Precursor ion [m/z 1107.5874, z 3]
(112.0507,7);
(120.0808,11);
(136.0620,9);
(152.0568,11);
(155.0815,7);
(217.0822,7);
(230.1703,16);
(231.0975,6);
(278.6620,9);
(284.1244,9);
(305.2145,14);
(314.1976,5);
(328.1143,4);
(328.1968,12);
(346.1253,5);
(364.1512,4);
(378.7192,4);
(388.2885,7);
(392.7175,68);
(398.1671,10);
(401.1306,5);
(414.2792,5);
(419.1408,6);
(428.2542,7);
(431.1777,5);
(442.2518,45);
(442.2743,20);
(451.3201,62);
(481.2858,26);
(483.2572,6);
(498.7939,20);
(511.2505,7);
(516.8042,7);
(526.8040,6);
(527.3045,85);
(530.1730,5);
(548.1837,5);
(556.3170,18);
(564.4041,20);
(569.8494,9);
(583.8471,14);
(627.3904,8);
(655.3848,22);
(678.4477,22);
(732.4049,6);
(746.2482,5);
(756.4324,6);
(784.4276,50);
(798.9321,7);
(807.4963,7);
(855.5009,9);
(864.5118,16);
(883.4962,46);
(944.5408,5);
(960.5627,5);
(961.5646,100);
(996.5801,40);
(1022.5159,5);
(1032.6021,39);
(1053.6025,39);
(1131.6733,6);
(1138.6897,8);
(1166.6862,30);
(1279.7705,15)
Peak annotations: 961.5646: y6 | 527.3045: b7^2+ | 392.7175: b4^2+ | 451.3201: y1 | 784.4276: b4 | 883.4962: b5 | 442.2518: b5^2+ | 996.5801: b6 | 1032.6021: y7 | 1053.6025: b7 | 1166.6862: b8 | 481.2858: y6^2+ | 678.4477: y3 | 655.3848: b3 | 498.7939: b6^2+ | 442.2743: b1 | 564.4041: y2 | 556.3170: b2 | 864.5118: y5 | 1279.7705: b9 | 583.8471: b8^2+ | 305.2145: cleaved tag | 328.1968: b3^2+ | 120.0808: imm. F | 398.1671: PGEN internal | 278.6620: b2^2+ | 855.5009: a5 | 284.1244: PGE internal | 627.3904: a3 | 1138.6897: a8 | 511.2505: PGENL internal | 807.4963: y4 | 155.0815: PG internal | 516.8042: y7^2+ | 798.9321: b12^2+ | 217.0822: DT internal | 1131.6733: y8 | 756.4324: a4 | 419.1408: SDDT internal | 231.0975: TE internal | 431.1777: LSDD internal | 346.1253: DTE internal | 414.2792: a1 | 944.5408: y6-17 | 364.1512: TDF internal | 328.1143: DTE-18 internal
Suggested sequence: (tmtpro)-HNVEVLGILSDDTETDFVAPGENLK(tmtpro)
P(correct): 0.99
Modified residues: a TMTpro tag on the N-terminus and a TMTpro tag on K25
Elemental formula: C134[13C]14H236N32[15N]4O49
Mass error: -0.9 ppm
Intensity explained: 89%
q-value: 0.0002
From protein: Eukaryotic peptide chain release factor GTP-binding subunit ERF3B (GSPT2, Q8IYD1)
Residues: 468-492
Observed mass: 3319.740 Da
Residues whose order the peaks leave open: S10-D12, T13-F17

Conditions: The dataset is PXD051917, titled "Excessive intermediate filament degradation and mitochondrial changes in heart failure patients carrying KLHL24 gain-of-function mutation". Species of origin: Homo sapiens. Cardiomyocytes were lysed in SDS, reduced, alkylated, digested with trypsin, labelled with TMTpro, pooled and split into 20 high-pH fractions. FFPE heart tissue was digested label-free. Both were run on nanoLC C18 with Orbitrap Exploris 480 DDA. The peptides result from digestion with trypsin. MS2 spectra: HCD, acquired on Orbitrap Exploris 480.